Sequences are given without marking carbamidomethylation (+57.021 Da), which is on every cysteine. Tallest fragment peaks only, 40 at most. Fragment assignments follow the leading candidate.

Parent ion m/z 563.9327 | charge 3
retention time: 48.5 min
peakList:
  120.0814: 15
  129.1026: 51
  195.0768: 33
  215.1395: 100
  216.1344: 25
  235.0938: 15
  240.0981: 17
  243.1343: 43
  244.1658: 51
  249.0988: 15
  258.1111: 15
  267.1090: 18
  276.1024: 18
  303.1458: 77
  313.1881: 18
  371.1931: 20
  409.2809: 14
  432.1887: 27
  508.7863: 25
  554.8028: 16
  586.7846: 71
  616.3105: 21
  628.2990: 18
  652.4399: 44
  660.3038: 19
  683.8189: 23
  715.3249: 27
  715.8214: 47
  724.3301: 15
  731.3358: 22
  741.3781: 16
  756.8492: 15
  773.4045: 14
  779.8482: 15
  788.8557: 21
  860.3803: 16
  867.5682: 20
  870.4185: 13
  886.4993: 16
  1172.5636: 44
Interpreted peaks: immonium F = 120.0814; a2 = 215.1395; int SK = 216.1344; int EQ-18 = 240.0981; b2 = 243.1343; int EH-18 = 249.0988; int EQ = 258.1111; int EH = 267.1090; int QM[Oxidation] = 276.1024; y2 = 303.1458; int PSK = 313.1881; b3 = 371.1931; y3 = 432.1887; y10^2+ = 586.7846; y5 = 616.3105; y11-64^2+ = 628.2990; y11^2+ = 660.3038; y12-18^2+ = 715.3249; y12-17^2+ = 715.8214; y12^2+ = 724.3301; y6 = 731.3358; y13-64^2+ = 756.8492; y13-18^2+ = 779.8482; y13^2+ = 788.8557; y7 = 860.3803; y10 = 1172.5636
Putative peptide: LEQM[Oxidation]PSKEDAIEHF
Confidence in the match: 0.99
Other contenders: none
Chemical formula: C73H112N18O26S
Theoretical neutral mass: 1688.7716 Da
Precursor error: +2.8 ppm
Cleavages seen: 9 of 13
From protein: Poly [ADP-ribose] polymerase 1 (PARP1, P09874)
Residues: 601-614
Organism: Homo sapiens
Precursor neutral mass: 1688.776 Da
Order taken from the database: P5-K7, A10-I11, H13-F14

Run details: The sample was prepared from Homo sapiens. Experimental condition: treatment: SP1 motif DNA; method: label-free. For these spectra the fragmentation method was HCD.